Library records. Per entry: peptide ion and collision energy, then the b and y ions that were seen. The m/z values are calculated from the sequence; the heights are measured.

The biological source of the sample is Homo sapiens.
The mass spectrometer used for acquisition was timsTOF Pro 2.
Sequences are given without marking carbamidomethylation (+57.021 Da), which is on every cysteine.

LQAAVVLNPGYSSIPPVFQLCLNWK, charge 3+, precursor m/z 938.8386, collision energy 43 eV
| 384.224 | 22 | (b4)
| 447.235 | 21 | (y3)
| 483.293 | 7 | (b5)
| 582.361 | 29 | (b6)
| 652.845 | 21 | (y10++)
| 695.445 | 14 | (b7)
| 701.371 | 100 | (y11++)
| 720.350 | 4 | (y5)
| 809.488 | 36 | (b8)
| 833.434 | 6 | (y6)
| 961.492 | 10 | (y7)
| 963.562 | 12 | (b10)
| 1108.561 | 9 | (y8)
| 1126.625 | 4 | (b11)
| 1251.664 | 16 | (y22++)
| 1300.690 | 6 | (b13)
| 1304.682 | 14 | (y10)
| 1401.735 | 28 | (y11)
| 1413.774 | 2 | (b14)
| 1514.819 | 6 | (y12)

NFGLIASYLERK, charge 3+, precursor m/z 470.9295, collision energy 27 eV
| 303.214 | 58 | (y2)
| 398.222 | 80 | (y6++)
| 432.257 | 17 | (y3)
| 433.740 | 65 | (y7++)
| 490.282 | 59 | (y8++)
| 545.341 | 56 | (y4)
| 546.824 | 61 | (y9++)
| 575.335 | 63 | (y10++)
| 616.345 | 49 | (b6)
| 708.404 | 37 | (y5)
| 795.436 | 49 | (y6)
| 866.473 | 100 | (y7)
| 979.557 | 21 | (y8)

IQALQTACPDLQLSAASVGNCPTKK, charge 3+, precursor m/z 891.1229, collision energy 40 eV
| 242.150 | 27 | (b2)
| 275.208 | 33 | (y2)
| 313.187 | 58 | (b3)
| 426.271 | 53 | (b4)
| 554.330 | 26 | (b5)
| 633.339 | 11 | (y5)
| 655.377 | 16 | (b6)
| 666.851 | 20 | (y13++)
| 726.414 | 34 | (b7)
| 747.382 | 26 | (y6)
| 787.422 | 28 | (y15++)
| 804.403 | 15 | (y7)
| 886.445 | 61 | (b8)
| 893.462 | 53 | (y17++)
| 903.472 | 19 | (y8)
| 973.477 | 35 | (y18++)
| 990.504 | 45 | (y9)
| 1008.996 | 100 | (y19++)
| 1059.520 | 32 | (y20++)
| 1061.541 | 25 | (y10)
| 1098.525 | 35 | (b10)
| 1123.549 | 48 | (y21++)
| 1132.578 | 15 | (y11)
| 1180.091 | 33 | (y22++)
| 1215.609 | 89 | (y23++)
| 1219.610 | 7 | (y12)
| 1332.694 | 9 | (y13)

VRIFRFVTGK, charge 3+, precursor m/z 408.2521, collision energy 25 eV
| 256.177 | 58 | (b2)
| 336.719 | 99 | (b5++)
| 369.261 | 15 | (b3)
| 404.250 | 60 | (y4)
| 410.253 | 67 | (b6++)
| 459.787 | 100 | (b7++)
| 484.290 | 72 | (y8++)
| 510.311 | 81 | (b8++)
| 516.329 | 48 | (b4)
| 538.822 | 97 | (b9++)
| 672.430 | 78 | (b5)

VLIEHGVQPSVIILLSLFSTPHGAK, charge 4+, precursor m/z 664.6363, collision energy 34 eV
| 275.171 | 64 | (y3)
| 438.751 | 66 | (b8++)
| 509.283 | 76 | (y5)
| 580.327 | 100 | (b11++)
| 610.331 | 58 | (y6)
| 636.869 | 8 | (b12++)
| 649.367 | 47 | (b6)
| 693.411 | 72 | (b13++)
| 697.363 | 81 | (y7)
| 748.435 | 61 | (b7)
| 844.431 | 32 | (y8)
| 876.494 | 60 | (b8)
| 957.515 | 47 | (y9)
| 1044.547 | 70 | (y10)
| 1157.631 | 57 | (y11)
| 1159.647 | 16 | (b11)
| 1270.715 | 28 | (y12)

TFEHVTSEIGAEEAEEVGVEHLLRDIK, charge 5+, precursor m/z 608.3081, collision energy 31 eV
| 466.211 | 45 | (b8++)
| 515.225 | 57 | (b4)
| 551.264 | 62 | (b10++)
| 561.835 | 23 | (y9++)
| 586.783 | 100 | (b11++)
| 590.346 | 82 | (y10++)
| 614.293 | 49 | (b5)
| 639.880 | 67 | (y11++)
| 644.409 | 30 | (y5)
| 715.341 | 25 | (b6)
| 768.923 | 67 | (y13++)
| 802.373 | 50 | (b7)
| 804.441 | 59 | (y14++)
| 815.865 | 57 | (b15++)
| 868.963 | 51 | (y15++)
| 894.552 | 45 | (y7)
| 931.416 | 48 | (b8)
| 997.513 | 47 | (y18++)
| 1044.500 | 25 | (b9)
| 1101.521 | 30 | (b10)

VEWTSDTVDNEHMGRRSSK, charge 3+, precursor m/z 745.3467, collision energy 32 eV
| 229.118 | 18 | (b2)
| 415.198 | 23 | (b3)
| 601.296 | 60 | (y10++)
| 708.344 | 65 | (y12++)
| 816.381 | 50 | (y14++)
| 859.897 | 21 | (y15++)
| 910.421 | 56 | (y16++)
| 918.420 | 37 | (b8)
| 1003.461 | 100 | (y17++)

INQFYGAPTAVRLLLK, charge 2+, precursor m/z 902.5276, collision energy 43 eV
| 356.193 | 39 | (b3)
| 373.281 | 61 | (y3)
| 503.261 | 78 | (b4)
| 642.466 | 66 | (y5)
| 666.325 | 100 | (b5)
| 723.346 | 42 | (b6)
| 741.535 | 81 | (y6)
| 794.383 | 60 | (b7)
| 1010.672 | 52 | (y9)
| 1138.731 | 39 | (y11)
| 1162.589 | 99 | (b11)
| 1301.794 | 52 | (y12)

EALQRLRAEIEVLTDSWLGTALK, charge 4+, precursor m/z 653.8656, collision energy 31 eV
| 489.303 | 100 | (y5)
| 602.387 | 90 | (y6)
| 655.365 | 81 | (b11++)
| 788.466 | 56 | (y7)
| 912.994 | 47 | (b16++)
| 990.525 | 27 | (y9)
| 1006.034 | 53 | (b17++)
| 1062.576 | 7 | (b18++)
| 1091.573 | 17 | (y10)